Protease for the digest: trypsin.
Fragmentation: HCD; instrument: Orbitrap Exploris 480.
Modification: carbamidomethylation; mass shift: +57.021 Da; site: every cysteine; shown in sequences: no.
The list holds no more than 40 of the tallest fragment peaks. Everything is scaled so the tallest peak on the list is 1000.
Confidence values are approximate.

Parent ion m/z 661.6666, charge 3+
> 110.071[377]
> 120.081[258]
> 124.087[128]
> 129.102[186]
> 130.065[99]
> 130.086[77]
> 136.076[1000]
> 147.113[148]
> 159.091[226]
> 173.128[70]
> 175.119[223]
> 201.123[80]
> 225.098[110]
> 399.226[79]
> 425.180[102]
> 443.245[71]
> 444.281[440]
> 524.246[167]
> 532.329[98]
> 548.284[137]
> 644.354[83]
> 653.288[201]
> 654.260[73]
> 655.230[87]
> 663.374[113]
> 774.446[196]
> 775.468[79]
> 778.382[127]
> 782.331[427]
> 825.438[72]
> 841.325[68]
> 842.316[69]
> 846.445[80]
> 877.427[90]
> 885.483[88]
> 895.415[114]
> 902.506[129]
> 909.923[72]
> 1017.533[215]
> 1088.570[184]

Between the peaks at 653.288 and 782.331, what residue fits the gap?
The distance between the peaks is 129.043, which fits the residue mass of glutamate (E), 129.043.

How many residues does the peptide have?
17 residues.

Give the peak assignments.
110.071 -> imm. H; 175.119 -> y(1)+; 225.098 -> b(2)+; 425.180 -> b(4)+; 443.245 -> y(7)-NH3++; 524.246 -> b(5)+; 653.288 -> b(6)+; 774.446 -> y(6)+; 782.331 -> b(7)+; 885.483 -> y(7)-NH3+; 895.415 -> b(8)+; 902.506 -> y(7)+; 1017.533 -> y(8)+; 1088.570 -> y(9)+

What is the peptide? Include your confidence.
HSQ[Deamidated]AVEELADQLEQTKR, highly likely

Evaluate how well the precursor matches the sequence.
We calculate m/z 661.6641, so the error is +3.8 ppm.

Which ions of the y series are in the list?
y1, y6, y7, y8 and y9.

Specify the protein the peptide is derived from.
Myosin-9 (Myh9, Q8VDD5), residues 1194 to 1210.

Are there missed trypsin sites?
Total missed: 1 (after K16).